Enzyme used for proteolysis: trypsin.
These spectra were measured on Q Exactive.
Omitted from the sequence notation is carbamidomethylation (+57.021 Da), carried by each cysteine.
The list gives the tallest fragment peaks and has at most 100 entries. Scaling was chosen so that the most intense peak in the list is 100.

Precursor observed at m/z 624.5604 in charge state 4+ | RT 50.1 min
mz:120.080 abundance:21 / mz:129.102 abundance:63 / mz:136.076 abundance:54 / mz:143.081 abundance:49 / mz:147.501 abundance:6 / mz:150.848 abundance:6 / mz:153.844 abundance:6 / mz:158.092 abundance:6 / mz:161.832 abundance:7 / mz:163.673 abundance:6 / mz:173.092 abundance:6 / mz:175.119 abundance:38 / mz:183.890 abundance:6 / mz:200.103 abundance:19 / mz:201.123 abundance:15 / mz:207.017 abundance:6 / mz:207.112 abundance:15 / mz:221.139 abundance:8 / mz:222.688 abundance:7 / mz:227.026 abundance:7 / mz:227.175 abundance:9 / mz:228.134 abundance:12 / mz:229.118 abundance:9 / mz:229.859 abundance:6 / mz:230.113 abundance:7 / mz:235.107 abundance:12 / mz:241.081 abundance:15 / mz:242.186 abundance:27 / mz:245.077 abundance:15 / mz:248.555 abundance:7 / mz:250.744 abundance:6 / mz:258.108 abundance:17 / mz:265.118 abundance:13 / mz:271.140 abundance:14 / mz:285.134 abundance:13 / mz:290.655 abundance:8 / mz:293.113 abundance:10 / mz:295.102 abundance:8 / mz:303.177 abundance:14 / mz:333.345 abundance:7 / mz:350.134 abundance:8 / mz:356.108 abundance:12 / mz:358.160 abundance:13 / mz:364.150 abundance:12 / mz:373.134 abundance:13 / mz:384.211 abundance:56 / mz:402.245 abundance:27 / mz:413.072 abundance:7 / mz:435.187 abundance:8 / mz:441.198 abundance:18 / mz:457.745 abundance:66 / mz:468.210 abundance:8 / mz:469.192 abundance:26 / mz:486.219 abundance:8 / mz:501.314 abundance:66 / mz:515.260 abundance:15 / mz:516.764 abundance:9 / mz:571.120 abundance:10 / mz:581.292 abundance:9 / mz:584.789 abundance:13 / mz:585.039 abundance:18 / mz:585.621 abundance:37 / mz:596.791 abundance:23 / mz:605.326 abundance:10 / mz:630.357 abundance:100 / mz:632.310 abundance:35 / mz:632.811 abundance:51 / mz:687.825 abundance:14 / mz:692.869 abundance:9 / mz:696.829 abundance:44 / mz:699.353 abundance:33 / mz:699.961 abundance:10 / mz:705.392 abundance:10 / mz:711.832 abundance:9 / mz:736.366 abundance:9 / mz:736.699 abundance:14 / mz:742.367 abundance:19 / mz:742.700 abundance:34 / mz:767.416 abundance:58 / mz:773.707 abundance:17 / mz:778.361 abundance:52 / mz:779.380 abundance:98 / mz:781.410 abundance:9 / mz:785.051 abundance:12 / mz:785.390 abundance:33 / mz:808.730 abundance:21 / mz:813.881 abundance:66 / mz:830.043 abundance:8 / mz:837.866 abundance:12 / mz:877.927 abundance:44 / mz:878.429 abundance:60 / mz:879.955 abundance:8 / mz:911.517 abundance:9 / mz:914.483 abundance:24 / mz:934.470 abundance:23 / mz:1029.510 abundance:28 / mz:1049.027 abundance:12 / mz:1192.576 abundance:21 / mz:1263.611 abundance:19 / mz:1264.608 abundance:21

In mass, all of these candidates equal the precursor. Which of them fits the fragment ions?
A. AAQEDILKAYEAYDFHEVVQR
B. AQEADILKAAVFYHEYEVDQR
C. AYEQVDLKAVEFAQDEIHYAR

A

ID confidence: confident, 99%
Explained peaks: 630.357 = y5, 457.745 = y7^2, 501.314 = y4, 813.881 = y13^2, 878.429 = y14^2 isotope, 767.416 = y6, 384.211 = y6^2, 136.076 = immonium Y, 778.361 = y12^2, 632.811 = y10^2 isotope, 143.081 = b2, 696.829 = y11^2, 877.927 = y14^2, 175.119 = y1, 585.621 = y14^3, 632.310 = y10^2, 742.700 = y18^3 isotope, 699.353 = y17^3, 1029.510 = y8, 242.186 = internal-LK, 402.245 = y3, 914.483 = y7, 596.791 = y9^2, 934.470 = y15^2, 1264.608 = y10 isotope, 808.730 = y20^3, 1192.576 = y9, 120.080 = immonium F, 1263.611 = y10, 200.103 = internal-AQ, 742.367 = y18^3, 258.108 = internal-QE, 245.077 = internal-ED, 515.260 = y8^2, 201.123 = internal-DI-CO, 207.112 = internal-AY-CO, 687.825 = y11-H2O^2, 303.177 = y2, 271.140 = b3, 358.160 = internal-EDI, 285.134 = internal-FH, 265.118 = internal-YE-CO, 373.134 = internal-QED, 364.150 = internal-AYE, 235.107 = internal-AY, 785.051 = y19^3, 228.134 = internal-VQ, 293.113 = internal-YE, 229.118 = internal-DI, 227.175 = internal-IL, 486.219 = internal-QEDI, 435.187 = internal-AYEA, 350.134 = internal-AYD, 230.113 = internal-QE-CO, 158.092 = y1-NH3